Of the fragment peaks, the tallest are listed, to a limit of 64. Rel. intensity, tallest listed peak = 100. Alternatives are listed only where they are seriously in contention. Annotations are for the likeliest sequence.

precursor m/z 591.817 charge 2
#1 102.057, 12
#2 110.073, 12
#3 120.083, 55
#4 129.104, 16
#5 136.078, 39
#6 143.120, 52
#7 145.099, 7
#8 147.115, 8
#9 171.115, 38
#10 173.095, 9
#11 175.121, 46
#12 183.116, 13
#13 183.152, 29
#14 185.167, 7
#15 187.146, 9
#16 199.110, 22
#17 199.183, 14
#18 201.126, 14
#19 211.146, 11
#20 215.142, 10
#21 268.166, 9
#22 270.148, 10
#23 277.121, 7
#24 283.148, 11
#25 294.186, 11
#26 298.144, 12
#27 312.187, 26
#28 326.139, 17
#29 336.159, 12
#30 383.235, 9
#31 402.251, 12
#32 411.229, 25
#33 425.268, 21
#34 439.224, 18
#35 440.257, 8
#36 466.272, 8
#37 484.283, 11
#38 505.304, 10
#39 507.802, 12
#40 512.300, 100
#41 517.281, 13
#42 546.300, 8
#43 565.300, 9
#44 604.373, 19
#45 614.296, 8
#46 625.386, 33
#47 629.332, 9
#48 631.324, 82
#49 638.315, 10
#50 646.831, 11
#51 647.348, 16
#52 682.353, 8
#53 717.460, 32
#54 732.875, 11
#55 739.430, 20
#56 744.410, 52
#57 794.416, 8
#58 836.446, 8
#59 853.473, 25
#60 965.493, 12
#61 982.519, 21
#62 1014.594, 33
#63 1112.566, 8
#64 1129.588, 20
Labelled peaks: 175.121 -> y1, 402.251 -> y3, 517.281 -> y4, 631.324 -> y5, 744.410 -> y6, 326.139 -> b3, 439.224 -> b4, 614.296 -> y5-17, 183.116 -> a2, 298.144 -> a3, 411.229 -> a4
Rank 1: [Gln->pyro-Glu]-QVDLINDNIR (confident)
Chemical formula: C50H83N15O18; Calculated mass: 1181.6041 Da; Intensity explained: 24%; Bonds covered: 6 of 9; Measured neutral mass: 1181.619 Da
Likely interfering peptide: TPITAYFENNLSLHR [z=3] - 199.110 -> b2, 425.268 -> y3, 484.283 -> b5, 512.300 -> y4, 625.386 -> y5, 647.348 -> b6, 739.430 -> y6, 794.416 -> b7, 853.473 -> y7, 982.519 -> y8, 1129.588 -> y9

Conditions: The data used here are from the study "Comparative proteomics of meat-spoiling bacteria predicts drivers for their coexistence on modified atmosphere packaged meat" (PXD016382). Sample details: material: bacterial cells; medium: meat simulation medium; time: exponential growth phase. Digestion protease: trypsin. Fragmentation was carried out by HCD, with Q Exactive HF-X as the instrument.